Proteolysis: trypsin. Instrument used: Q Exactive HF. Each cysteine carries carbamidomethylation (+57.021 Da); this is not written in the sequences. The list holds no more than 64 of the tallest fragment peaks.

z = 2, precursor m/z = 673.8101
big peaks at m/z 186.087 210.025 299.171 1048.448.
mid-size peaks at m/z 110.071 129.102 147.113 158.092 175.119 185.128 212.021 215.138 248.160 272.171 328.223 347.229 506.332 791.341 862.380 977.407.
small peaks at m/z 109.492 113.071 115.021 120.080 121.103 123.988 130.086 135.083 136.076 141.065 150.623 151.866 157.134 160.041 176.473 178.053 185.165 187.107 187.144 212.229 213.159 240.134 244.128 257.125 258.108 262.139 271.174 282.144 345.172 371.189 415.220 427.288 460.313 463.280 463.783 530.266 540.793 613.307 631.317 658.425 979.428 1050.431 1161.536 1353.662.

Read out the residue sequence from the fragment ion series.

Given a precursor m/z of 673.8101 and a charge of 2+, the neutral mass equals 1345.606 Da.

y fragments, read from the C-terminus, starting with one water and one proton (19.018):
y1 175.119: +156.101 = R
y2 272.171: +97.052 = P
y 530.266: +258.095 = perhaps E + E
y 631.317: +101.051 = T
y 791.341: +160.024 = C(+57.02)
y 862.380: +71.039 = A
y 977.407: +115.027 = D
y 1048.448: +71.041 = A
y 1161.536: +113.088 = L/I
Final y -> MH+: 185.08 = a gap (could be A + N, or G + Q, in either order)

b series (read from the N-terminus; start 1.007, a proton):
b2 186.087: +185.080 = a gap (could be A + N, or G + Q, in either order)
b3 299.171: +113.084 = L/I

These steps get as far as [185.080 Da]LADACT[258.095 Da]PR, leaving the gaps open. I and L are not distinguished.

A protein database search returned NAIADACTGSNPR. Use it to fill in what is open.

The gap of 185.080 is NA, calculated 185.080.
The gap of 258.095 is GSN, calculated 258.096.
Calculated mass 1345.604 Da; observed 1345.606 Da.

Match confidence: 99%
Labelled peaks:
mz,ion
157.13,int AI-28
158.09,a2
175.12,y1
185.13,int AI
186.09,b2
258.11,int ADA
271.17,a3
272.17,y2
282.14,b3-17
299.17,b3
371.19,int AIAD
530.27,y5
613.31,y6-18
631.32,y6
791.34,y7
862.38,y8
977.41,y9
1048.45,y10
1161.54,y11